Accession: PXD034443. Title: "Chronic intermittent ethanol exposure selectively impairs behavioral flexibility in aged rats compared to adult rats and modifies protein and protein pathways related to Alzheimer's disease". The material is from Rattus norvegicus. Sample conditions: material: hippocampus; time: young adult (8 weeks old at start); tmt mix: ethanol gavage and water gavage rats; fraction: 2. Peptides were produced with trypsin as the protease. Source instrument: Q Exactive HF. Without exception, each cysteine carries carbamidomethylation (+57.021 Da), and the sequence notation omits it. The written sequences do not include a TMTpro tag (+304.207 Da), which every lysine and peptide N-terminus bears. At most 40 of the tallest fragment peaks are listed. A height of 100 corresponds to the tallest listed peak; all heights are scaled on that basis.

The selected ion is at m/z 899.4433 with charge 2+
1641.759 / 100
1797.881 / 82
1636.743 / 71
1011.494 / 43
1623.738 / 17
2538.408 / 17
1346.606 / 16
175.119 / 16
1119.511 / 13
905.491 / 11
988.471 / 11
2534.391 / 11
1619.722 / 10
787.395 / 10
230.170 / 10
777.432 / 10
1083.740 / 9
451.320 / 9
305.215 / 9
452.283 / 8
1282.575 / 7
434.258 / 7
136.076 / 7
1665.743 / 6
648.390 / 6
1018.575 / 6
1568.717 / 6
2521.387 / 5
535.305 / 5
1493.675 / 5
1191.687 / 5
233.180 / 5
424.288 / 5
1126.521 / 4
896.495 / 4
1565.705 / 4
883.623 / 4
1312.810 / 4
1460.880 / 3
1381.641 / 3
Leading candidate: FGYDSNMYVLER
Match probability: 0.99
Mods: only the fixed ones
Formula: C75[13C]7H121N17[15N]2O24S
Monoisotopic mass: 1796.8728 Da
Precursor mass error: -0.4 ppm
Share of listed intensity explained: 40%
Cleavages seen: 8 of 11
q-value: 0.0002
Organism: Rattus norvegicus
Precursor neutral mass: 1796.872 Da
Order taken from the database: G2-Y3, S5-N6, L10-E11
Annotated peaks: 175.119 y1 | 1011.494 y8 | 1126.521 y9 | 1346.606 y11 | 452.283 b1 | 787.395 b4 | 988.471 b6 | 1119.511 b7 | 1282.575 b8 | 1381.641 b9 | 424.288 a1 | 1797.881 p | 136.076 imm. Y | 305.215 cleaved tag
Probably mixed in: ETLEQLSEFNDSLKK/3 at m/z 898.51, with 451.320 y1 | 535.305 b2 | 648.390 b3 | 777.432 b4 | 883.623 y2 | 905.491 b5 | 1018.575 b6 | 1083.740 y4 | 1312.810 y6